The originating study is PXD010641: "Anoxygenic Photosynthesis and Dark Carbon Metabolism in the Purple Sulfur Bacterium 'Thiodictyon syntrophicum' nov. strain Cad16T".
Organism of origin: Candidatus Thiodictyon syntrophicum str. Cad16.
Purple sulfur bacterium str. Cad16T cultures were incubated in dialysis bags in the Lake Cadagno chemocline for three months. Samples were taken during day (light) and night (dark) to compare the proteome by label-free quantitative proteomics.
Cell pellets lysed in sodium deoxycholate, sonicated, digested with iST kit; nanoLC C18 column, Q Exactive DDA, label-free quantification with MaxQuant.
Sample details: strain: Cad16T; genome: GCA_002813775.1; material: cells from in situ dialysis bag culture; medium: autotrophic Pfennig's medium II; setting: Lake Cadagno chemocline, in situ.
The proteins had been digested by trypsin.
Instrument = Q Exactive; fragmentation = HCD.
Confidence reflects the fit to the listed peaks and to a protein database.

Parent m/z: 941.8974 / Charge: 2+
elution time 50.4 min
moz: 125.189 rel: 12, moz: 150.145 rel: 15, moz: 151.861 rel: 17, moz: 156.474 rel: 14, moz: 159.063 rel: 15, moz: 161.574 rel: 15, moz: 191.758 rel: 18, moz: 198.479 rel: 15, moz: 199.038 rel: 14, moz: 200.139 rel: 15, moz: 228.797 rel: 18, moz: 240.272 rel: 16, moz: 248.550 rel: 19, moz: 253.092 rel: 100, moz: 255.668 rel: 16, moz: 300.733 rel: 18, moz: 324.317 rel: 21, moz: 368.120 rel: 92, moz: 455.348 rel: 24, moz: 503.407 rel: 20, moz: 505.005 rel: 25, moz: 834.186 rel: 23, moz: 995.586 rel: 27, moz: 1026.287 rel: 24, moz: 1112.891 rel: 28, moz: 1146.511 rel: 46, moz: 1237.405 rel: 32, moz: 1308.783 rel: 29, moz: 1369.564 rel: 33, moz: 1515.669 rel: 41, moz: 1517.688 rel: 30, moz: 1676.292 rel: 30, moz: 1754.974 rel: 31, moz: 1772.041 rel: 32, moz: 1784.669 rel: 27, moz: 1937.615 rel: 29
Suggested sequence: DHDPASNPYGADFDYAK (prob. 0.60); alternatively another sequence or form (prob. 0.40)
Measured neutral mass: 1881.780 Da
Matched peaks:
moz: 125.189 rel: 12 assignment: none, moz: 150.145 rel: 15 assignment: none, moz: 151.861 rel: 17 assignment: none, moz: 156.474 rel: 14 assignment: none, moz: 159.063 rel: 15 assignment: none, moz: 161.574 rel: 15 assignment: none, moz: 191.758 rel: 18 assignment: none, moz: 198.479 rel: 15 assignment: none, moz: 199.038 rel: 14 assignment: none, moz: 200.139 rel: 15 assignment: y2-H2O, moz: 228.797 rel: 18 assignment: none, moz: 240.272 rel: 16 assignment: none, moz: 248.550 rel: 19 assignment: none, moz: 253.092 rel: 100 assignment: b2, moz: 255.668 rel: 16 assignment: none, moz: 300.733 rel: 18 assignment: none, moz: 324.317 rel: 21 assignment: none, moz: 368.120 rel: 92 assignment: b3, moz: 455.348 rel: 24 assignment: none, moz: 503.407 rel: 20 assignment: none, moz: 505.005 rel: 25 assignment: none, moz: 834.186 rel: 23 assignment: none, moz: 995.586 rel: 27 assignment: none, moz: 1026.287 rel: 24 assignment: none, moz: 1112.891 rel: 28 assignment: none, moz: 1146.511 rel: 46 assignment: y10, moz: 1237.405 rel: 32 assignment: none, moz: 1308.783 rel: 29 assignment: none, moz: 1369.564 rel: 33 assignment: b13-H2O, moz: 1515.669 rel: 41 assignment: y14, moz: 1517.688 rel: 30 assignment: none, moz: 1676.292 rel: 30 assignment: none, moz: 1754.974 rel: 31 assignment: none, moz: 1772.041 rel: 32 assignment: none, moz: 1784.669 rel: 27 assignment: none, moz: 1937.615 rel: 29 assignment: none